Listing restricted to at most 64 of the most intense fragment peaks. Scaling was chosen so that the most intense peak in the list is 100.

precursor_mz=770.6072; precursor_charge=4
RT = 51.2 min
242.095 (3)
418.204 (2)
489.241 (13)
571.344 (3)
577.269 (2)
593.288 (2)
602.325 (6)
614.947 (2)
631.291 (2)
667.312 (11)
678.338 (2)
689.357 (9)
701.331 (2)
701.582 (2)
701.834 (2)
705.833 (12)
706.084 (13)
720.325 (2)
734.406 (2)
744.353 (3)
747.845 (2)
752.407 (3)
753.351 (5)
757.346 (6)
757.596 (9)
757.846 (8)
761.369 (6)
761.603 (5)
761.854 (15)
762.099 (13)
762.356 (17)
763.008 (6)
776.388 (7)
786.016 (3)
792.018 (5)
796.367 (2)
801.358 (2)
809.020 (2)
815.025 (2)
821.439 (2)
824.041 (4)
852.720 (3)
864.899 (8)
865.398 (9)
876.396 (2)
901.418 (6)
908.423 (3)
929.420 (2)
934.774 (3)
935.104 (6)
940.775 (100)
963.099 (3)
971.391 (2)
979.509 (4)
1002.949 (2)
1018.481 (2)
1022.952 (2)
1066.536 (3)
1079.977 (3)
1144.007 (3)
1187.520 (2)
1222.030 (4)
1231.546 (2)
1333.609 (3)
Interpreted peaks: y3 418.204, y4 489.241, y5 602.325, y6 689.357, y7 776.388, y9 1018.481, y12 1333.609, y12++ 667.312, y14++ 801.358, y16++ 901.418, y23+++ 824.041, y25+++ 908.423, y26+++ 940.775, y26++++ 705.833, b2-H2O 242.095, b5-NH3 593.288, b15-H2O++ 796.367, b16-H2O++ 864.899, b16-NH3++ 865.398, b19-NH3++ 1022.952, b20-NH3++ 1079.977, b21-NH3++ 1144.007, b22-NH3++ 1187.520, y26++++ 13C 706.084
Potential peptides:
#1 QMPPRPPSGQSDSIMHPSMNQSSIAQDR, 0.90
Modifications: none | Elemental formula: C125H203N41O44S3 | Calculated mass: 3078.4070 Da | Precursor error: -2.4 ppm | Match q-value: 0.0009 | Protein match: AT-rich interactive domain-containing protein 1A (Arid1a, A2BH40) | Location: 724-751 | Peptide ends: one end was not made by the enzyme | Residues the ladder does not order: Q1-M2, P4-R5, P6-D12, S13-I14, M15-H16, P17-M19, N20-Q21, Q26-R28

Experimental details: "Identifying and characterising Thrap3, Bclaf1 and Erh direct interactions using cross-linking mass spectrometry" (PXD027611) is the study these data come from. Sample species: Mus musculus. Experimental condition: strain: mouse embryonic stem cells; material: nuclear extract; treatment: DSSO cross-linking; extract: anti-ARID1A immunoprecipitation, high-pH reversed-phase fractionated. enzyme=trypsin. Mass spectrometer Orbitrap Fusion Lumos, fragmentation CID.